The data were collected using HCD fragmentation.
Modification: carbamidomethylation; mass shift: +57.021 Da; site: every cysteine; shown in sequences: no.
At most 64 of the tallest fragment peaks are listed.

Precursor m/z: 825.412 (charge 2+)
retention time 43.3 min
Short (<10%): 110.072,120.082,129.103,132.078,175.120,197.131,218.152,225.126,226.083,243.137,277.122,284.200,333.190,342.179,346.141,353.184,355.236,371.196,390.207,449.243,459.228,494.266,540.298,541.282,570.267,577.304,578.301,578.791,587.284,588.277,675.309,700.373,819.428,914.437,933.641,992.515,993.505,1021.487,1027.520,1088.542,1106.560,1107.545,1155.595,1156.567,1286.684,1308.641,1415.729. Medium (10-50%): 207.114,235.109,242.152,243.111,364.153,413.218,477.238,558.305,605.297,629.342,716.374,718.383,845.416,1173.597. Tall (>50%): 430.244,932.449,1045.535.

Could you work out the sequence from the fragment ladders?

Neutral precursor mass: 1648.809 Da, from m/z 825.412 at charge 2+.

y ladder (C-terminus first), start = water + proton (19.018):
y1 175.120: +156.102 = R
y3 333.190: +158.070 = a gap, perhaps A + S, or G + T
y4 430.244: +97.054 = P
y5 558.305: +128.061 = Q
y6 629.342: +71.037 = A
y7 716.374: +87.032 = S
y8 845.416: +129.042 = E
y9 932.449: +87.033 = S
y10 1045.535: +113.086 = L/I
y11 1173.597: +128.062 = Q
y12 1286.684: +113.087 = L/I
y13 1415.729: +129.045 = E
How far from the last y ion to MH+? 234.09 = a gap, perhaps A + Y, or F + S

b ions: N-terminus first, starting mass one proton (1.007):
b2 235.109: +234.102 = a gap, perhaps A + Y, or F + S, or H + P
b3 364.153: +129.044 = E
b4 477.238: +113.085 = L/I
b5 605.297: +128.059 = Q
b6 718.383: +113.086 = L/I
b ion 1021.487: +303.104 = a gap, left open

Sequence with mass gaps: <gap 234.102>ELQLSESAQP<gap 158.070>R. Mass does not tell L from I, so L stands for either.

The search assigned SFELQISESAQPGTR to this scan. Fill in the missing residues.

234.102: SF, 234.100 by calculation
158.070: GT, 158.069 by calculation
Calculated mass 1648.806 Da; observed 1648.809 Da.

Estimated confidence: 99%
Interpreted peaks: 120.08 (F immonium), 175.12 (y1), 207.11 (a2), 225.13 (int EL-H2O), 235.11 (b2), 242.15 (int LQ), 243.14 (int EL), 277.12 (int FE), 333.19 (y3), 346.14 (b3-H2O), 353.18 (int ELQ-H2O), 355.24 (int LQI), 364.15 (b3), 371.20 (int ELQ), 390.21 (int FEL), 413.22 (y4-NH3), 430.24 (y4), 449.24 (a4), 459.23 (b4-H2O), 477.24 (b4), 540.30 (y5-H2O), 541.28 (y5-NH3), 558.31 (y5), 577.30 (a5), 578.30 (y11-H2O++), 578.79 (y11-NH3++), 587.28 (b5-H2O), 605.30 (b5), 629.34 (y6), 700.37 (b6-H2O), 716.37 (y7), 718.38 (b6), 845.42 (y8), 914.44 (y9-H2O), 932.45 (y9), 1021.49 (b9), 1027.52 (y10-H2O), 1045.54 (y10), 1156.57 (y11-NH3), 1173.60 (y11), 1286.68 (y12), 1415.73 (y13)